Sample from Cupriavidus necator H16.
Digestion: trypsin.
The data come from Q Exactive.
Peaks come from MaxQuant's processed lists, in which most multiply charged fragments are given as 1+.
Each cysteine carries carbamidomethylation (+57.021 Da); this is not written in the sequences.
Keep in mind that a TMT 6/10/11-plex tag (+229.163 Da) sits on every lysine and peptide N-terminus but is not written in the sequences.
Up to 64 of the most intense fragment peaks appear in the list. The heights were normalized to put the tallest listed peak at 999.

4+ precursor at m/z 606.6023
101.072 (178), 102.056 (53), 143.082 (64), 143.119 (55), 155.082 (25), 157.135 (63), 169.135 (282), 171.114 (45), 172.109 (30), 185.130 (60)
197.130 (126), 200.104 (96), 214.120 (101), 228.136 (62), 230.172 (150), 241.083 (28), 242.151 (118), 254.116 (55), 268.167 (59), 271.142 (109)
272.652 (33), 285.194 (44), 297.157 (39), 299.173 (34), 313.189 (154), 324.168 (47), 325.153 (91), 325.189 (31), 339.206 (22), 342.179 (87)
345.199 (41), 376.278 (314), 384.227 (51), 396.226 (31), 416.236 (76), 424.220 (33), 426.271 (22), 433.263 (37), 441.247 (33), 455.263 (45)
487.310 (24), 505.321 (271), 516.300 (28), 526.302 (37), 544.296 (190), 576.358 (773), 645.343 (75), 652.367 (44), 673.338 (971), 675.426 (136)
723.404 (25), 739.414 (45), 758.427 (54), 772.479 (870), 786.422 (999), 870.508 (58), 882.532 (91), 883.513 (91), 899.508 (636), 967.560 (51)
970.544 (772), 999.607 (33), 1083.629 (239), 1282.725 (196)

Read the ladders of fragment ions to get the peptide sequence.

Converting the precursor at m/z 606.6023 (4+) to neutral mass gives 2422.380 Da.

The y series is read from the C-terminus and starts from water plus a proton (19.018):
y1 376.278: +357.260 = K(+229.16)
y2 505.321: +129.043 = E
y3 576.358: +71.037 = A
y4 675.426: +99.068 = V
y5 772.479: +97.053 = P
y7 999.607: +227.128 = a gap consistent with A + R, or L/I + N, or Q + V
MH+ exceeds the last y ion by 1423.78, corresponding to a gap that this step does not resolve

b series read N-terminus first; origin at a proton (1.007):
b1 345.199: +344.192 = D with the terminal +229.16
b2 416.236: +71.037 = A
b3 544.296: +128.060 = Q
b4 673.338: +129.042 = E
b5 786.422: +113.084 = L/I
b6 899.508: +113.086 = L/I
b7 970.544: +71.036 = A
b8 1083.629: +113.085 = L/I
b10 1282.725: +199.096 = a gap consistent with A + Q

From b 1282.725, y 999.607 and the neutral mass: 142.06 = tentatively A + A

Putting the steps together: DAQELLAL<199.096><142.06><227.128>PVAEK. This is not a full sequence. L = Leu or Ile.

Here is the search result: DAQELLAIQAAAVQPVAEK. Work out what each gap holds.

199.096 = QA (calculated 199.096)
142.06 = AA (calculated 142.074)
227.128 = VQ (calculated 227.127)
Total: 2422.384 Da calculated, 2422.380 Da from the precursor.

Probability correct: 0.99
Identified fragments: imm Q at 101.07, imm E at 102.06, AA internal at 143.08, AV-CO internal at 143.12, LA-CO internal at 157.14, PV-CO internal at 169.14, AV internal at 171.11, AQ-CO internal at 172.11, LA internal at 185.13, PV internal at 197.13, AQ internal at 200.10, AAA internal at 214.12, VQ internal at 228.14, cleaved tag at 230.17, IQ internal at 242.15, PVA internal at 268.17, QAA internal at 271.14, AVQ internal at 299.17, AIQ internal at 313.19, VQP internal at 325.19, QAAA internal at 342.18, b1 at 345.20, y1 at 376.28, AIQA internal at 384.23, AVQP internal at 396.23, b2 at 416.24, LAIQ internal at 426.27, y2-H2O at 487.31, y2 at 505.32, a3 at 516.30, b3 at 544.30, y3 at 576.36, a4 at 645.34, b4 at 673.34, y4 at 675.43, a5 at 758.43, y5 at 772.48, b5 at 786.42, y6-H2O at 882.53, y6-NH3 at 883.51, b6 at 899.51, b7 at 970.54, y7 at 999.61, b8 at 1083.63, b10 at 1282.73